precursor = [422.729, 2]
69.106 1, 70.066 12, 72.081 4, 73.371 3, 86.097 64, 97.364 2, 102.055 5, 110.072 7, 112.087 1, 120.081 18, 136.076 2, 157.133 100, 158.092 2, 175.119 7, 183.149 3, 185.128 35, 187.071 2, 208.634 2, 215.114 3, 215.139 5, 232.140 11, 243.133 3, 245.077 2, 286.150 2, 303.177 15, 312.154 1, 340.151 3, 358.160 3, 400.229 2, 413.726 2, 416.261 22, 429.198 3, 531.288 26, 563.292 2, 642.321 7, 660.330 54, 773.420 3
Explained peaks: 175.119 y1, 232.140 y2, 303.177 y3, 416.261 y4, 208.634 y4(2+), 531.288 y5, 660.330 y6, 773.420 y7, 185.128 b2, 429.198 b4, 158.092 y1-NH3, 215.114 y2-NH3, 286.150 y3-NH3, 642.321 y6-H2O, 157.133 a2, 413.726 precursor-H2O(2+), 215.139 internal-LE-CO, 243.133 internal-LE, 245.077 internal-ED, 340.151 internal-LED-H2O, 358.160 internal-LED, 86.097 imm L/I, 102.055 imm E, 112.087 imm R-NH3
Best candidate: ALEDLAGR (confidence 99%)
Mods: none; Elemental formula: C35H61N11O13; Calculated monoisotopic mass: 843.4450 Da; Explained intensity: 86%; Backbone bonds with an ion: 7 of 7; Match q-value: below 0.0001; Protein: Lysine--tRNA ligase (lysS, A1B1N2); Protein positions: 444-451; Observed mass: 843.443 Da; Order not fixed by the main ion series: none

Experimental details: Sampled organism(s): Paracoccus denitrificans SD1. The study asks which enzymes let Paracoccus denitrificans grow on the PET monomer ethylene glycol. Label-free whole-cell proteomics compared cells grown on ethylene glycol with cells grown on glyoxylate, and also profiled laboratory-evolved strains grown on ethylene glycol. The sample: material: cells. Digestion enzyme: trypsin. Fragmentation by HCD; spectra measured on Orbitrap Exploris 480.